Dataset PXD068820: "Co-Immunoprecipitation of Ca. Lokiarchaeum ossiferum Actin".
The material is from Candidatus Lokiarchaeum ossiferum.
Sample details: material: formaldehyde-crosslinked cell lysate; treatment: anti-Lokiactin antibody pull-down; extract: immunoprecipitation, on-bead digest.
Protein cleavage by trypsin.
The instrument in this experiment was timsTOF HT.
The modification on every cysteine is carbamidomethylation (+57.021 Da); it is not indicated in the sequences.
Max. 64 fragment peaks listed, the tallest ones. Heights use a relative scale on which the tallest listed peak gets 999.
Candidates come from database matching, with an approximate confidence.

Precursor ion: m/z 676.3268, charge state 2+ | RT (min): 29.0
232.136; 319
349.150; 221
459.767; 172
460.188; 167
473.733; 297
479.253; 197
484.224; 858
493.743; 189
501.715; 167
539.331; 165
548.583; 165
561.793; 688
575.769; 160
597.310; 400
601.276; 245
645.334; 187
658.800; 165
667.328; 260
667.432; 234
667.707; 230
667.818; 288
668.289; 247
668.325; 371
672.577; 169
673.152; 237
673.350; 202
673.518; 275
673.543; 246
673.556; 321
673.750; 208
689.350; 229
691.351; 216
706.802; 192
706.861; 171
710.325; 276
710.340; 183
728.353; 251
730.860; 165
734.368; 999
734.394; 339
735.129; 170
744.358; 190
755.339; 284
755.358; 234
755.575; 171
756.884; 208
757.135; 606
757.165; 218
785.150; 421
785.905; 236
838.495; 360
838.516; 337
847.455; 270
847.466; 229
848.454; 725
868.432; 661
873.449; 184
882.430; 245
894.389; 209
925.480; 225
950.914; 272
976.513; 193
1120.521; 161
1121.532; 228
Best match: GGDFQLHLHDGR
Confidence: very strong
PTMs: none | Elemental formula: C58H86N20O18 | Calculated mass: 1350.6429 Da | Intensity explained: 32% | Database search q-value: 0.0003 | Protein: Small ribosomal subunit protein eS4 (rps4e, A0ABY6HV52) | Residues: 138-149 | Protein's organism: Candidatus Lokiarchaeum | Residues the ladder does not order: G1-D3, F4-Q5, H9-D10, G11-R12
Annotation:
232.136; 319 = y2
349.150; 221 = n/a
459.767; 172 = n/a
460.188; 167 = n/a
473.733; 297 = n/a
479.253; 197 = y8-18^2+
484.224; 858 = y4
493.743; 189 = n/a
501.715; 167 = n/a
539.331; 165 = n/a
548.583; 165 = n/a
561.793; 688 = y9^2+
575.769; 160 = n/a
597.310; 400 = y5
601.276; 245 = n/a
645.334; 187 = n/a
658.800; 165 = n/a
667.328; 260 = parent-18^2+
667.432; 234 = n/a
667.707; 230 = n/a
667.818; 288 = parent-17^2+
668.289; 247 = n/a
668.325; 371 = parent-17^2+ isotope
672.577; 169 = n/a
673.152; 237 = n/a
673.350; 202 = n/a
673.518; 275 = n/a
673.543; 246 = n/a
673.556; 321 = n/a
673.750; 208 = n/a
689.350; 229 = n/a
691.351; 216 = n/a
706.802; 192 = n/a
706.861; 171 = n/a
710.325; 276 = n/a
710.340; 183 = n/a
728.353; 251 = n/a
730.860; 165 = n/a
734.368; 999 = y6
734.394; 339 = n/a
735.129; 170 = n/a
744.358; 190 = n/a
755.339; 284 = b7
755.358; 234 = n/a
755.575; 171 = n/a
756.884; 208 = n/a
757.135; 606 = n/a
757.165; 218 = n/a
785.150; 421 = n/a
785.905; 236 = n/a
838.495; 360 = n/a
838.516; 337 = n/a
847.455; 270 = y7
847.466; 229 = n/a
848.454; 725 = n/a
868.432; 661 = b8
873.449; 184 = n/a
882.430; 245 = n/a
894.389; 209 = n/a
925.480; 225 = n/a
950.914; 272 = n/a
976.513; 193 = n/a
1120.521; 161 = b10
1121.532; 228 = n/a